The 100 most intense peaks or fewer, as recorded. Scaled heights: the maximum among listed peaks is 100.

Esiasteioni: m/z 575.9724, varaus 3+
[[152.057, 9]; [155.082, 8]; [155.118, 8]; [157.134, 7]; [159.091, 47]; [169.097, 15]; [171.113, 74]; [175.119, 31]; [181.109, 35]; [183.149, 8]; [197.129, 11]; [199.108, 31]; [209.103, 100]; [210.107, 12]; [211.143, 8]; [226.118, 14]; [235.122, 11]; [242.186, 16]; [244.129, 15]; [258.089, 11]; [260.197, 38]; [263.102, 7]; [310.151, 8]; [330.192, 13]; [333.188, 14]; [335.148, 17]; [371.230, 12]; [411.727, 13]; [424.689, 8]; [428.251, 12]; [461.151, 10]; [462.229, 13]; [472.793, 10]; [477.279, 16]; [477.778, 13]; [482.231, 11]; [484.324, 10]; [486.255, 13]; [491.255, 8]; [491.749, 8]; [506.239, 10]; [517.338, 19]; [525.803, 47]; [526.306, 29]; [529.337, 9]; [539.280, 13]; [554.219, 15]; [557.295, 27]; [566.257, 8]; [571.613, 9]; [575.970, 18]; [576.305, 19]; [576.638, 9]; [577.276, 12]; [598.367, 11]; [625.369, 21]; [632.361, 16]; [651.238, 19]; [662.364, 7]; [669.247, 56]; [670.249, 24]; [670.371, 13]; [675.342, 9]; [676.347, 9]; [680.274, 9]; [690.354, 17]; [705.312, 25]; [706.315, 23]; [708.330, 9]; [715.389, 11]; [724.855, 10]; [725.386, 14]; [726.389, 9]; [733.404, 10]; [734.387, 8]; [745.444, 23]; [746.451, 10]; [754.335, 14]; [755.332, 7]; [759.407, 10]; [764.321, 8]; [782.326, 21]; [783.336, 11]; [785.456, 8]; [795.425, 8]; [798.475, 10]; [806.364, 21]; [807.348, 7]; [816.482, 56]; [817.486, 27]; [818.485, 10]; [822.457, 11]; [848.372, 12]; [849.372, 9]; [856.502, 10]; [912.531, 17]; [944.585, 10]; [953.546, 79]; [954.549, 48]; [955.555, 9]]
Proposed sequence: HATEDDLKAIDKEIK (99%)
Modified residues: none | Chemical formula: C74H124N20O27 | Intensity explained: 40% | From protein: Pyruvate dehydrogenase E1 component subunit alpha (pdhA, Q5LR89) | Position in protein: 289-303
Fragment annotation: 209.103 = b2+, 669.247 = b6+, 816.482 = y7+, 260.197 = y2+, 181.109 = a2+, 817.486 = y7+ 13C, 670.249 = b6+ 13C, 745.444 = y6+, 782.326 = b7+, 651.238 = b6-H2O+, 576.305 = p+++ 13C, 517.338 = y4+, 575.970 = p+++, 632.361 = y5+, 242.186 = y2-H2O+, 554.219 = b5+, 754.335 = a7+, 486.255 = IDKE internal, 371.230 = y3-H2O+, 428.251 = DLKA internal, 210.107 = b2+ 13C, 482.231 = b9-H2O++, 724.855 = b13-H2O++, 944.585 = y8+, 472.793 = y8++, 746.451 = y6+ 13C, 461.151 = TEDD internal, 818.485 = y7+ 13C2, 798.475 = y7-H2O+, 759.407 = y13++, 576.638 = p+++ 13C2, 529.337 = y9++, 310.151 = b3+, 764.321 = b7-H2O+, 755.332 = a7+ 13C

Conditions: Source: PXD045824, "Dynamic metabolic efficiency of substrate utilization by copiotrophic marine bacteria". The study's record names Alteromonas macleodii and Ruegeria pomeroyi DSS-3. Sample conditions: strain: DSS-3; material: cells; medium: glucose + acetate. Digestion: trypsin. For these measurements the instrument was Orbitrap Fusion.